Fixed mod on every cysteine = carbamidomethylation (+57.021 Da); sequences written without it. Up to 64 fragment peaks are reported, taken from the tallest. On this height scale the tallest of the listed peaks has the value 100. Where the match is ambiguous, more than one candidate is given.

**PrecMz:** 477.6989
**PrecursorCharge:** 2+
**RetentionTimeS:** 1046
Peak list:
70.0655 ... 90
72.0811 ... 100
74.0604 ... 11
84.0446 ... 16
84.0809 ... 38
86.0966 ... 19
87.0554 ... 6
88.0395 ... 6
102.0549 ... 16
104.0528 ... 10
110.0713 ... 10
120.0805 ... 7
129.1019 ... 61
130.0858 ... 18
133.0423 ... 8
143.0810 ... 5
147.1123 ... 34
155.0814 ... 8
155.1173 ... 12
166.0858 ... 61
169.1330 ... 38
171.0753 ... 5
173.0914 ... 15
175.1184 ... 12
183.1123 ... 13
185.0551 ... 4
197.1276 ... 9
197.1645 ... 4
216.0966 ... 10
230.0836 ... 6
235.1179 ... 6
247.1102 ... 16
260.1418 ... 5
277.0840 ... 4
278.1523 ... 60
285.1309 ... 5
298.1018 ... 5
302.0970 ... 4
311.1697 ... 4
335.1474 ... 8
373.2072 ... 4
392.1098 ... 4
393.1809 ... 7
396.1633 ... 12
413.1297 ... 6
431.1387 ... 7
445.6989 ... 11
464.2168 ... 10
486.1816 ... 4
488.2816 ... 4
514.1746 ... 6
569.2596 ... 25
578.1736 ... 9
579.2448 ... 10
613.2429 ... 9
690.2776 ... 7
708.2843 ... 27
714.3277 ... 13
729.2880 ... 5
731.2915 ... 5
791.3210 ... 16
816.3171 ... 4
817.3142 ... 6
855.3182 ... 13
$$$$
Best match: VM[Oxidation]EDADMK (prob. 0.99)
Chemical formula: C37H63N9O16S2 | Calculated mass: 953.3834 Da | Precursor mass error: -0.2 ppm | Explained intensity: 52% | Neutral mass: 953.383 Da | Order taken from the database: none
Peak labels: 147.1123 = y1, 278.1523 = y2, 393.1809 = y3, 464.2168 = y4, 579.2448 = y5, 708.2843 = y6, 855.3182 = y7, 247.1102 = b2, 129.1019 = y1-H2O, 130.0858 = y1-NH3, 260.1418 = y2-H2O, 690.2776 = y6-H2O, 791.3210 = y7-CH4SO, 183.1123 = b2-CH4SO, 613.2429 = b6-CH4SO, 445.6989 = precursor-CH4SO^2+, 302.0970 = internal DAD, 392.1098 = internal M[Oxidation]ED, 431.1387 = internal EDAD, 72.0811 = imm(V), 84.0446 = imm(E-H2O), 84.0809 = imm(K-NH3), 88.0395 = imm(D), 102.0549 = imm(E), 104.0528 = imm(M)

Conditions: Biological source: Mytilus edulis. Sample details: material: digestive gland mitochondria; extract: phosphoprotein enrichment; treatment: normoxic control. The sample was digested using trypsin. Acquisition was done on Q Exactive.